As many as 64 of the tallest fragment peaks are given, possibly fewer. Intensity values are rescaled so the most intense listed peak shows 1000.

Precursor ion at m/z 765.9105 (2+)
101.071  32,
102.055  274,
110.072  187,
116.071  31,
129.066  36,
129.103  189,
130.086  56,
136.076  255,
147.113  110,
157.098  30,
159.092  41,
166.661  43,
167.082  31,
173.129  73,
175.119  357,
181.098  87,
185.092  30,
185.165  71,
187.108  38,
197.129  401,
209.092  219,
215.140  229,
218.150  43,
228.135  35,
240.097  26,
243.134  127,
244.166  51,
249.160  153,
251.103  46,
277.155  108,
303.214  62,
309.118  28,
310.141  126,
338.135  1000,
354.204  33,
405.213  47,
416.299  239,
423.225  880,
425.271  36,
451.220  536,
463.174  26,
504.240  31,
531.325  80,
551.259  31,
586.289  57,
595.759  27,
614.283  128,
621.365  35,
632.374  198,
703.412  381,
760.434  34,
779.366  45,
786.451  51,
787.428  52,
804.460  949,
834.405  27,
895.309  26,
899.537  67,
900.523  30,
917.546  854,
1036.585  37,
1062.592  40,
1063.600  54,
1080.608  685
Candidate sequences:
- (-17.03)-QPEIYLTATDLKR - almost certain, 99%
Molecular formula: C69H111N17O22
Calculated monoisotopic mass: 1529.8090 Da
Error: -1.6 ppm
Backbone bonds with an ion: 11 of 12
From protein: Interphotoreceptor matrix proteoglycan 1 (IMPG1, Q17R60)
Location: 345-357
Annotated peaks: y1 at 175.119 | y2 at 303.214 | y3 at 416.299 | y4 at 531.325 | y5 at 632.374 | y6 at 703.412 | y7 at 804.460 | y8 at 917.546 | y9 at 1080.608 | b2 at 209.092 | b3 at 338.135 | b4 at 451.220 | b5 at 614.283 | y7-H2O at 786.451 | y7-NH3 at 787.428 | y8-H2O at 899.537 | y8-NH3 at 900.523 | y9-H2O at 1062.592 | a2 at 181.098 | a3 at 310.141 | a4 at 423.225 | a5 at 586.289 | internal LT-H2O at 197.129 | internal LT at 215.140 | internal EI at 243.134 | internal IY-CO at 249.160 | internal IY at 277.155 | Q immonium at 101.071 | E immonium at 102.055 | Y immonium at 136.076

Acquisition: Species sampled: Homo sapiens. Experimental condition: clinical group: histologically normal; time: adult; material: retina; extract: SDS-PAGE gel protein fractionation; method: gel fractionation, LTQ Orbitrap Velos; fraction: 08. Digestion protease: trypsin. Fragmentation type: HCD.